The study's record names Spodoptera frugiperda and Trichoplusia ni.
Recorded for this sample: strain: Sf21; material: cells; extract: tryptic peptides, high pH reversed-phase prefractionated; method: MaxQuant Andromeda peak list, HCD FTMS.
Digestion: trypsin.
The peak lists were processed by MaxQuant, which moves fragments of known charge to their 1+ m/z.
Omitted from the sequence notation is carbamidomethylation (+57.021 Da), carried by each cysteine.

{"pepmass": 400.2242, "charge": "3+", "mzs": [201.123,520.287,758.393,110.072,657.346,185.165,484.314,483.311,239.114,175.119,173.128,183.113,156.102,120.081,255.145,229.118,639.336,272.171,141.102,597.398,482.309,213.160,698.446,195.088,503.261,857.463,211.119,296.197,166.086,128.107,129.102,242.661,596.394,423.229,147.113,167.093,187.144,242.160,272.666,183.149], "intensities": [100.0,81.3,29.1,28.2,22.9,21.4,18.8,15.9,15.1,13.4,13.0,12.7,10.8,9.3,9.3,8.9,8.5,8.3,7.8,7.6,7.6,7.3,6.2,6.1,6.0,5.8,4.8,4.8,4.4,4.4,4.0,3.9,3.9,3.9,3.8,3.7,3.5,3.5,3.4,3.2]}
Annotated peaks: y(1) +R = 175.12 | y(4) +PFT = 520.29 | y(5) +H = 657.35 | y(6) +T = 758.39 | y(7) +V = 857.46 | b(2) +DI = 229.12 | y(4)-17 = 503.26 | y(5)-18 = 639.34 | a(2) = 201.12 | LV-28 internal = 185.17 | TH-28 internal = 211.12 | LV internal = 213.16 | TH internal = 239.11 | immonium H = 110.07 | immonium F = 120.08
Suggested sequence: DILVTHPFTR
Reliability: 0.99
Precursor mass error: +0.1 ppm
Matched intensity: 67%
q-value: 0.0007
Measured neutral mass: 1197.651 Da